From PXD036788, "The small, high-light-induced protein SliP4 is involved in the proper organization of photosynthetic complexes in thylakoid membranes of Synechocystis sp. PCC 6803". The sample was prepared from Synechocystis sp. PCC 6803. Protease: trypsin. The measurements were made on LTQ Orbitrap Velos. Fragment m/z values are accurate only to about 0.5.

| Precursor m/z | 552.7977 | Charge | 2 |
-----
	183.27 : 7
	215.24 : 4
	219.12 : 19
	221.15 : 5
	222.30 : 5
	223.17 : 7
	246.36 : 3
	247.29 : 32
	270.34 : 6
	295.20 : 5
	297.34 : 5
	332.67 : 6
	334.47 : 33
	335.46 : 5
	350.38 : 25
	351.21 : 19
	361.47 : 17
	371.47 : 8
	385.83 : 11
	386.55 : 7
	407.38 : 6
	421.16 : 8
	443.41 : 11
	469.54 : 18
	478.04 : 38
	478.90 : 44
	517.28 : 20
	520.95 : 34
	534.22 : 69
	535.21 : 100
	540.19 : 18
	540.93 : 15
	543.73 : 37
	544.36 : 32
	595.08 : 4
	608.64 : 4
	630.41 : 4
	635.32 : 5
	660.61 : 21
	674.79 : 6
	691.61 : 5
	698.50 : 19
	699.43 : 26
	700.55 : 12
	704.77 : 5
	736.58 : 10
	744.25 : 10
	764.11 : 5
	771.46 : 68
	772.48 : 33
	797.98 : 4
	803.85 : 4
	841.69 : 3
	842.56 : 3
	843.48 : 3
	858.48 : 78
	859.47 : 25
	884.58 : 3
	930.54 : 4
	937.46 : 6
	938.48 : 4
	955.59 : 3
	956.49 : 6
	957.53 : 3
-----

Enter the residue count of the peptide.
The peptide is 9 residues long.

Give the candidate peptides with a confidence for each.
* M[+15.9949]VSPISIWR (prob. 99%)

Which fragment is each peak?
mz,ion
361.47,y2+
771.46,y6+
858.48,y7+
247.29,b2+
334.47,b3+
930.54,b8+
219.12,a2+
543.73,parent-H2O++
772.48,y6+ M+1
859.47,y7+ M+1